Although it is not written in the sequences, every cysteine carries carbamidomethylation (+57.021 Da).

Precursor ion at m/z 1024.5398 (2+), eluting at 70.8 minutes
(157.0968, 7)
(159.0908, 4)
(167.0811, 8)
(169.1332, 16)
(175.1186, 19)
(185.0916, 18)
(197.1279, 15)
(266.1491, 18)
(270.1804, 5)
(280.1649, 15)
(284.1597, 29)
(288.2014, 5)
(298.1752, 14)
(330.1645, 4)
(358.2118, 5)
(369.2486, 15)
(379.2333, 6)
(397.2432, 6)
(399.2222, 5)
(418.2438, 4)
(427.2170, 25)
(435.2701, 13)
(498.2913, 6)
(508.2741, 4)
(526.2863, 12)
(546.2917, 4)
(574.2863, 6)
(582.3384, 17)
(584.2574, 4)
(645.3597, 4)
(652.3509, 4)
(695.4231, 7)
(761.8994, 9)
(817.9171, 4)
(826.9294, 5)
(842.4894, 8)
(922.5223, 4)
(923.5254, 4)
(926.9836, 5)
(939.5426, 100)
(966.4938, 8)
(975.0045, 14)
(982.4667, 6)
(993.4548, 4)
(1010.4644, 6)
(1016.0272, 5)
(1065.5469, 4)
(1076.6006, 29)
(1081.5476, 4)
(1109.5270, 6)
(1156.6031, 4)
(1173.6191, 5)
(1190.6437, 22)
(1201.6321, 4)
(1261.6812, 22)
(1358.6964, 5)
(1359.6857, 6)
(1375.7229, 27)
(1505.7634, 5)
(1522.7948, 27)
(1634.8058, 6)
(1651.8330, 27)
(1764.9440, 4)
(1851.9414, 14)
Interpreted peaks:
ion	m/z
y1 +R	175.1186
y2 +I	288.2014
y3 +F	435.2701
y4 +F	582.3384
y5 +L	695.4231
y6 +F	842.4894
y7 +P	939.5426
y8 +H	1076.6006
y9 +N	1190.6437
y10 +A	1261.6812
y11 +N	1375.7229
y12 +F	1522.7948
y12 2+	761.8994
y13 +E	1651.8330
y15 +SI	1851.9414
y16 2+ +P	975.0045
b2 +VP	197.1279
b3 +S	284.1597
b4 +I	397.2432
b5 +E	526.2863
b10	1109.5270
y3-NH3	418.2438
y7-NH3	922.5223
y9-NH3	1173.6191
y11-NH3	1358.6964
y12-NH3	1505.7634
y13-NH3	1634.8058
y16-NH3 2+	966.4938
b3-H2O	266.1491
b4-H2O	379.2333
b5-H2O	508.2741
a2	169.1332
a4	369.2486
a5	498.2913
precursor-NH3 2+	1016.0272
PS-CO internal	157.0968
PS-H2O internal	167.0811
PS internal	185.0916
PSI-H2O internal	280.1649
PSI internal	298.1752
SIE internal	330.1645
PFL internal	358.2118
PSIE internal	427.2170
PSIEF internal	574.2863
PFLFF internal	652.3509
y7-NH3 13C	923.5254
ID: VPSIEFNANHPFLFFIR - high
Elemental formula: C100H142N24O23; Monoisotopic mass: 2047.0680 Da; From protein: Serpin B10 (SERPINB10, P48595); Organism: Homo sapiens; Order taken from the database: none

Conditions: Sample organism: Homo sapiens. Sample conditions: clinical group: histologically normal; time: adult; material: monocytes; extract: basic reversed-phase peptide fractionation; method: basic reversed-phase fractionation, LTQ Orbitrap Elite; fraction: 06. The protease here was trypsin. These are HCD spectra.